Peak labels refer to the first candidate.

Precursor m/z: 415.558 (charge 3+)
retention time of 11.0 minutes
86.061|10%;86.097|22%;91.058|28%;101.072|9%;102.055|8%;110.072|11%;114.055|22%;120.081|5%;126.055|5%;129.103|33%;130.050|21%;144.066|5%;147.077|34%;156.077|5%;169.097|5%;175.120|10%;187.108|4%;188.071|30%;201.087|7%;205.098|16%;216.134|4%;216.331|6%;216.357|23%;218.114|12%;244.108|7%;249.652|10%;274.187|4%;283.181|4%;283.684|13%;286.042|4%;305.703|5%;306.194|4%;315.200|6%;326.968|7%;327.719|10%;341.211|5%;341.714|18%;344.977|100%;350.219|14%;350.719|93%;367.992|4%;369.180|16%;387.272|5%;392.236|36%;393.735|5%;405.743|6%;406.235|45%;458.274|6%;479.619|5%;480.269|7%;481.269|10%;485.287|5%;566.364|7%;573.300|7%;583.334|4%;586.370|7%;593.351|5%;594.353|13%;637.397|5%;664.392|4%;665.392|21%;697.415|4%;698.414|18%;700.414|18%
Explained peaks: 86.097: Imm-L/I | 101.072: Imm-Q | 175.120: y1+ | 187.108: a2+ | 274.187: y2+ | 387.272: y3+ | 458.274: y8++ | 573.300: y10++ | 586.370: y5+ | 700.414: y6+
Peptide call: VDDSKNAQIVR (confidence 0.99)
Modifications: none
Calculated mass: 1243.6521 Da
Bond coverage: 7 of 10
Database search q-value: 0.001
Protein's organism: Hermetia illucens
Observed mass: 1243.652 Da
Order not fixed by the main ion series: S4-K5, A7-Q8

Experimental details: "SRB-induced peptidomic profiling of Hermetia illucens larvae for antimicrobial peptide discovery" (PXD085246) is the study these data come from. Source species: Hermetia illucens. Sample details: material: whole larvae; time: fifth-instar larvae, 24 h after challenge; treatment: untreated control; extract: 8 M urea lysate, ultrafiltration filtrate (peptides). No protease was added before measurement. How were the spectra acquired? On Q Exactive HF-X, using HCD.